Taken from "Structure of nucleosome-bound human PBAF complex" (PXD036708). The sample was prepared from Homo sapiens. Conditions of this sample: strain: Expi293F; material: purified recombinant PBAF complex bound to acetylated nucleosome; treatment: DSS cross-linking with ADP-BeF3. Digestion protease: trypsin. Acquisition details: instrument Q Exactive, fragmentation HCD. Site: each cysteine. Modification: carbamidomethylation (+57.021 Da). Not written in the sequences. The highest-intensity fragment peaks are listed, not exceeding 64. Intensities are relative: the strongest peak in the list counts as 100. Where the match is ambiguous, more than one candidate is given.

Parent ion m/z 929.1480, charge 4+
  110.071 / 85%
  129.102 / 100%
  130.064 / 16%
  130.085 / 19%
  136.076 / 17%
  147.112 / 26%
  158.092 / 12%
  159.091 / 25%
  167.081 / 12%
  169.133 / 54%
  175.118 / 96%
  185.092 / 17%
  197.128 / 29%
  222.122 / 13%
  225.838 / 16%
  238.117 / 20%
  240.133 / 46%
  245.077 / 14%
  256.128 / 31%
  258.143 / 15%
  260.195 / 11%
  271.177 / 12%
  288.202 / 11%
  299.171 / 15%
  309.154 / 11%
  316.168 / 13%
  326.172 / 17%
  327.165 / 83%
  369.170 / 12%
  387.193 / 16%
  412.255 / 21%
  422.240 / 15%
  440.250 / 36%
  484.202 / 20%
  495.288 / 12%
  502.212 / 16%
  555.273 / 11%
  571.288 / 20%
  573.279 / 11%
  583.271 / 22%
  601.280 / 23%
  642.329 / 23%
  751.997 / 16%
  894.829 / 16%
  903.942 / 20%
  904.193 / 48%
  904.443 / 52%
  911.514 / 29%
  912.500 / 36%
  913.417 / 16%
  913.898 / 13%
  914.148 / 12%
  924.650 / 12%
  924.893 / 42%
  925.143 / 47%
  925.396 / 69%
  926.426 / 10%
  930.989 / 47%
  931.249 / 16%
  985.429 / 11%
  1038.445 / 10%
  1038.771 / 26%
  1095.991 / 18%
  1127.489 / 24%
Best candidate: EKEDVPVEM[+15.9949]SNGEPGCHYFEQLHYNDM[+15.9949]WLK, probability 0.90
Mods: oxidation on M9 and oxidation on M27 | Precursor error: -7.5 ppm | Bonds covered: 6 of 29 | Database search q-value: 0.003 | Observed mass: 3712.563 Da | Stretches of unproven order: E1-K2, E3-D4, P6-E13, P14-W28
Assignments: imm H 110.071; y1-H2O 129.102; y1-NH3 130.085; imm Y 136.076; y1 147.112; imm W 159.091; b3-H2O++ 185.092; b2-H2O 240.133; b2 258.143; y2 260.195; internal-PVE 326.172; b4-H2O 484.202; b4 502.212; b5-H2O 583.271; b5 601.280; y17+++ 751.997; parent-H2O++++ 924.650; parent-NH3++++ 924.893; parent-NH3++++ M+1 925.143; parent-NH3++++ M+2 925.396; y25+++ 1038.445; y25+++ M+1 1038.771; y17++ 1127.489